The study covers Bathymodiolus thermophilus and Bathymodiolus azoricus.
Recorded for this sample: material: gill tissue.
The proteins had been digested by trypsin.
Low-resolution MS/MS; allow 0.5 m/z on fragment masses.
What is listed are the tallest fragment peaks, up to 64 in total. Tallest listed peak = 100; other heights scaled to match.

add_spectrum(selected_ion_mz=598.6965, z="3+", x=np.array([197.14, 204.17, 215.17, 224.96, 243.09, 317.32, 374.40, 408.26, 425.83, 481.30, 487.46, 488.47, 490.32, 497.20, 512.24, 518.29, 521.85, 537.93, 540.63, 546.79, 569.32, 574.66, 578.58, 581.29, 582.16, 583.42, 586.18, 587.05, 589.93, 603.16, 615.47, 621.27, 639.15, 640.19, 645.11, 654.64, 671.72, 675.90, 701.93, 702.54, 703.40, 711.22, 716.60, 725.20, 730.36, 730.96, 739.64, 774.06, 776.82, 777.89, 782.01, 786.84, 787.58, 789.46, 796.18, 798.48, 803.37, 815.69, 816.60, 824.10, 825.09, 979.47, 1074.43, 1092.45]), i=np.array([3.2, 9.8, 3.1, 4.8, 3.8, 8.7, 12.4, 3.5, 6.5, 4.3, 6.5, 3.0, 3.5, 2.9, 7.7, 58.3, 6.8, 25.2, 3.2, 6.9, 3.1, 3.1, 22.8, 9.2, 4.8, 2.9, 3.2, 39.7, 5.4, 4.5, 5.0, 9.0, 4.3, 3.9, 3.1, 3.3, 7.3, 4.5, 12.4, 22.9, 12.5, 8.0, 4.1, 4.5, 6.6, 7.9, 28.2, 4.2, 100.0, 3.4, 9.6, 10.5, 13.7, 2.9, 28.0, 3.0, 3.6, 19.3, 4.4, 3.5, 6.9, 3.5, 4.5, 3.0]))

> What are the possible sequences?
EIPLSVINILSQLGLGK
Assignment confidence: very high

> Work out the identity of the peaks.
y2 +GK at 204.17, y3 +L at 317.32, y4 +G at 374.40, y5 +L at 487.46, y6 +Q at 615.47, y7 +S at 702.54, y8 +L at 815.69, y11++ +INI at 578.58, y13++ +SV at 671.72, y15++ +PL at 776.82, b2 +EI at 243.09, b12++ at 654.64, b13++ +L at 711.22, b14++ +G at 739.64, b15++ +L at 796.18, b10-H2O++ at 537.93, b11-H2O++ at 581.29, b13-H2O++ at 701.93, a2 at 215.17, y7 isotope at 703.40, y8 isotope at 816.60

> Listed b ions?
b2, b12, b13, b14 and b15.